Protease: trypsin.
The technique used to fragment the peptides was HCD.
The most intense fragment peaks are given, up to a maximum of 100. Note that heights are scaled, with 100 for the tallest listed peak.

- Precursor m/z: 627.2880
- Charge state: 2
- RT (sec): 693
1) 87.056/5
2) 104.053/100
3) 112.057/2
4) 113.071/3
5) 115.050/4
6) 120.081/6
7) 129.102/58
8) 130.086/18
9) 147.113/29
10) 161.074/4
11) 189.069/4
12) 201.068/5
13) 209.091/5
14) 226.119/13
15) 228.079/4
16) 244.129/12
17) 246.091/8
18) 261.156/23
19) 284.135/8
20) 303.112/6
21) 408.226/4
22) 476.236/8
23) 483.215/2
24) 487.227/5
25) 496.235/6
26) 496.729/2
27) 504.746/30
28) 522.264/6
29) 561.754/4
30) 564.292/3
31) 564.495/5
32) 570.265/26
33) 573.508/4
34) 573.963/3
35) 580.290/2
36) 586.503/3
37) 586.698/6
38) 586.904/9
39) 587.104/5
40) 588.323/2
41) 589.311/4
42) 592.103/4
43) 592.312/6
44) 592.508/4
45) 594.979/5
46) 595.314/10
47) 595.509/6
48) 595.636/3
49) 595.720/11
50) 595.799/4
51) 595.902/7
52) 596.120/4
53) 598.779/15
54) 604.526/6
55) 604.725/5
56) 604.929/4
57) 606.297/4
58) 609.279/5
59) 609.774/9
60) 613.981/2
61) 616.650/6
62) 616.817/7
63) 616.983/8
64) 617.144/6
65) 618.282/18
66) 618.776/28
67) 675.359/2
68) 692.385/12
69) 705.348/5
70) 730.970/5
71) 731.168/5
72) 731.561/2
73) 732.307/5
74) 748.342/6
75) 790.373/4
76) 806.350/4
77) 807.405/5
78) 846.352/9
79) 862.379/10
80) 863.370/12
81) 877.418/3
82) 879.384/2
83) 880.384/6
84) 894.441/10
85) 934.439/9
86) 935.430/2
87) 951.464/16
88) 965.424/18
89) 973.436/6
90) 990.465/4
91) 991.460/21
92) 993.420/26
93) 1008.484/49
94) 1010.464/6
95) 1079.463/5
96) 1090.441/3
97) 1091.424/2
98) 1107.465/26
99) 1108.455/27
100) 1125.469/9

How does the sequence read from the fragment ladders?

A precursor at m/z 627.2880 with charge 2+ means a neutral mass of 1252.561 Da.

y series read C-terminus first; origin at water plus a proton (19.018):
y1 147.113: +128.095 = K
y2 261.156: +114.043 = N
y3 408.226: +147.070 = F
y? 522.264: +114.038 = a gap consistent with N, or G + G
y? 692.385: +170.121 = possibly A + V, or G + L/I
y? 807.405: +115.020 = D
y? 894.441: +87.036 = S
y? 951.464: +57.023 = G
y? 1008.484: +57.020 = G
Delta (MH+ - last y): 245.08 = possibly M + N

b series from the N-terminal end, starting value H+ (1.007):
b? 115.050: +114.043 = a gap consistent with N, or G + G
b? 246.091: +131.041 = M
b? 303.112: +57.021 = G
b? 732.307: +429.195 = a gap of unknown composition
b? 846.352: +114.045 = a gap consistent with N, or G + G
b? 993.420: +147.068 = F
b? 1107.465: +114.045 = N
From: last b ion; to: whole peptide (MH+ - H2O); difference: 128.09 = K

So far the sequence reads (114.043 Da)MGGSD(170.121 Da)(114.045 Da)FNK, with masses in place of the unread parts.

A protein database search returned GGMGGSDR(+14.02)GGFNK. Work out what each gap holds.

- GG: calculated 114.043, observed 114.043
- R(+14.02): calculated 170.117, observed 170.121
- GG: calculated 114.043, observed 114.045
The whole peptide comes to 1252.562 Da, against 1252.561 measured.

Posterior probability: 99%
Peak labels: 87.06 = a(2); 104.05 = imm M; 115.05 = b(2); 120.08 = imm F; 129.10 = y(1)-H2O; 130.09 = y(1)-NH3; 147.11 = y(1); 161.07 = internal-GM-CO; 189.07 = internal-GM; 228.08 = b(3)-H2O; 244.13 = y(2)-NH3; 246.09 = b(3); 261.16 = y(2); 303.11 = b(4); 408.23 = y(3); 476.24 = y(9)++; 496.24 = y(10)-NH3++; 504.75 = y(10)++; 522.26 = y(5); 561.75 = y(11)-NH3++; 570.27 = y(11)++; 598.78 = y(12)++; 618.28 = prec-H2O++; 618.78 = prec-NH3++; 675.36 = y(6)-NH3; 692.39 = y(6); 732.31 = b(8); 807.41 = y(7); 846.35 = b(10); 877.42 = y(8)-NH3; 894.44 = y(8); 934.44 = y(9)-NH3; 951.46 = y(9); 965.42 = a(11); 990.47 = y(10)-H2O; 991.46 = y(10)-NH3; 993.42 = b(11); 1008.48 = y(10); 1079.46 = a(12); 1090.44 = b(12)-NH3; 1107.47 = b(12)